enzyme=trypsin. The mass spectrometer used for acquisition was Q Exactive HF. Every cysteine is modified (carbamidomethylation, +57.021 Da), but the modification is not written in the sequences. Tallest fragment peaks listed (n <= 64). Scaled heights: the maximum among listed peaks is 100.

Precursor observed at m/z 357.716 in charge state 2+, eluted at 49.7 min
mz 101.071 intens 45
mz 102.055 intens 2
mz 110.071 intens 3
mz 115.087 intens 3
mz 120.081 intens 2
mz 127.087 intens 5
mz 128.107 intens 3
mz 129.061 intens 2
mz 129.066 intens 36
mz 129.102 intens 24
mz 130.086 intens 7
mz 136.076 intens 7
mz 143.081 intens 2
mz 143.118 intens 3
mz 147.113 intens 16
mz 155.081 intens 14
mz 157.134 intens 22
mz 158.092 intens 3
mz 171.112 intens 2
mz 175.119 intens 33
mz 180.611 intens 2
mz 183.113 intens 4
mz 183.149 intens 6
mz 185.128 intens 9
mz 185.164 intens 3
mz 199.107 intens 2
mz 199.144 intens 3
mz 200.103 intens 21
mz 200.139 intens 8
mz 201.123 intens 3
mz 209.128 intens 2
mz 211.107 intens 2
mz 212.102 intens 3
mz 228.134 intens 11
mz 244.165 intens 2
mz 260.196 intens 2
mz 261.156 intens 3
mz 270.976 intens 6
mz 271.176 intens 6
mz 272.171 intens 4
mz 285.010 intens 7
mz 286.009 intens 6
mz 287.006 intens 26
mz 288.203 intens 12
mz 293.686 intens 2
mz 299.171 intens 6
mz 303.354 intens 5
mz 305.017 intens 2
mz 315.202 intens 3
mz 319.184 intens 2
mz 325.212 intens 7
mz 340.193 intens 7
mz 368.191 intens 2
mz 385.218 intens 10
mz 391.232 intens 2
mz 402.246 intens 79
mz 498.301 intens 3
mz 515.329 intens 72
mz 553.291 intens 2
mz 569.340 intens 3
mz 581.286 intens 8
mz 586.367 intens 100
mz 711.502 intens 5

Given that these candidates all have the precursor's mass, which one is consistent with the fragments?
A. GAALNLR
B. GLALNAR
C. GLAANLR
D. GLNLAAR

Best fit: A
Count the b and y ions that match: 8 for A, 2 for B, 4 for C and 2 for D.

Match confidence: 99%
Peaks accounted for: 175.119 y1 | 288.203 y2 | 402.246 y3 | 515.329 y4 | 586.367 y5 | 293.686 y5 2+ | 129.066 b2 | 200.103 b3 | 158.092 y1-NH3 | 271.176 y2-NH3 | 385.218 y3-NH3 | 498.301 y4-NH3 | 569.340 y5-NH3 | 101.071 a2 | 115.087 int AA-CO | 143.081 int AA | 157.134 int AL-CO | 185.128 int AL | 200.139 int LN-CO | 228.134 int LN | 299.171 int ALN